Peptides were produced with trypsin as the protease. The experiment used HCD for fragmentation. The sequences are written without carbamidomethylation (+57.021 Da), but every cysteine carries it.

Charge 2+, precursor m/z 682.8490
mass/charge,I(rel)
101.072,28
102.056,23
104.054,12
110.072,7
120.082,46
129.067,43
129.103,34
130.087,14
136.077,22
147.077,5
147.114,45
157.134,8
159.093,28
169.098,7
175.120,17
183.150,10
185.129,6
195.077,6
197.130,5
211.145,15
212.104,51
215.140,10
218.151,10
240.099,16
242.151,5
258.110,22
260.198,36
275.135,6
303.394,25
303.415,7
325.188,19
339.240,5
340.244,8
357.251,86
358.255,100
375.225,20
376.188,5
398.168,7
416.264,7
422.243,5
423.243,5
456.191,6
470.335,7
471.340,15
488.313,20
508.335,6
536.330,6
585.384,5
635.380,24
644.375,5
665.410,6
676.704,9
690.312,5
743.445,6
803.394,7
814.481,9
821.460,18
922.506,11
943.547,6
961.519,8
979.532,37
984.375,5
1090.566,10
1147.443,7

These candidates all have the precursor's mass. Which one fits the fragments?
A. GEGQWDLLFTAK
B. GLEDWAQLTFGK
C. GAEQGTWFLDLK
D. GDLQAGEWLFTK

Candidate C, GAEQGTWFLDLK. The b and y ions that match come to 2 for A, 1 for B, 10 for C and 1 for D.

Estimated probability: 0.99
Peaks accounted for: 101.072 is a_2; 102.056 is imm(E); 120.082 is imm(F); 129.067 is b_2; 129.103 is y_1-H2O; 130.087 is y_1-NH3; 147.114 is y_1; 159.093 is imm(W); 240.099 is b_3-H2O; 258.110 is b_3; 260.198 is y_2; 375.225 is y_3; 376.188 is int. FLD; 488.313 is y_4; 635.380 is y_5; 821.460 is y_6; 922.506 is y_7; 961.519 is y_8-H2O; 979.532 is y_8; 1090.566 is y_9-NH3